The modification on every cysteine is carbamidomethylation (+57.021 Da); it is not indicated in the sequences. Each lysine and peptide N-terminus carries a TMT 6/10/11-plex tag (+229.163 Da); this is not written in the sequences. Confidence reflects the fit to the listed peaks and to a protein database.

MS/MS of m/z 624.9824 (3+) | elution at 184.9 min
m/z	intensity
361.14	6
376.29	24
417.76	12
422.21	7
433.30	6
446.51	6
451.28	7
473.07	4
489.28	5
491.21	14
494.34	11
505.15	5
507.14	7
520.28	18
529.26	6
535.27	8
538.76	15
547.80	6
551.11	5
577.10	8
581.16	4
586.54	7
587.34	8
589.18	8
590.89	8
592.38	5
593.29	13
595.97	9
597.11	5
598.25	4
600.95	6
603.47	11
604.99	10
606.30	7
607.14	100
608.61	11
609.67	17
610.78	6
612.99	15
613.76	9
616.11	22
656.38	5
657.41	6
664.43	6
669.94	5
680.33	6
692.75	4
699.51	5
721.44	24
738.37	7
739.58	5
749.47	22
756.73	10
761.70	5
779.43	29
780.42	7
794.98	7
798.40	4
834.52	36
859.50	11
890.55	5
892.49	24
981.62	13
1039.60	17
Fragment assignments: 422.21 y3, 535.27 y4, 664.43 y5, 779.43 y6, 892.49 y7, 1039.60 y8, 520.28 y8²⁺, 593.29 b3, 721.44 b4, 834.52 b5, 417.76 b5²⁺, 981.62 b6, 491.21 b6²⁺, 669.94 b9²⁺, 794.98 b11²⁺, 859.50 b12²⁺, 780.42 y6 13C
Assignment: ESFQIFLDELHEH
Probability correct: 99%
Formula: C83[13C]4H126N19[15N]O26 | Monoisotopic mass: 1871.9257 Da | Error: -0.2 ppm | Backbone bonds with an ion: 10 of 12 | Protein match: Pre-mRNA-processing factor 40 homolog A (PRPF40A, O75400) | Taxon: Homo sapiens | Neutral mass: 1871.925 Da | Peptide ends: one end was not made by the enzyme

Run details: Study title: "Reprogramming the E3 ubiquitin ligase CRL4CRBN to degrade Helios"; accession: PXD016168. Organism: Homo sapiens. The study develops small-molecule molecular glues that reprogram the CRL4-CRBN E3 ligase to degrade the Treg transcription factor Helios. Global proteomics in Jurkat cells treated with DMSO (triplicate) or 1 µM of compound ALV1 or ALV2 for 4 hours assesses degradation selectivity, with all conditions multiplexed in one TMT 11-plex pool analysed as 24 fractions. The protease here was trypsin. Run on Orbitrap Fusion Lumos, fragmented with CID. Low-resolution MS/MS; allow 0.5 m/z on fragment masses.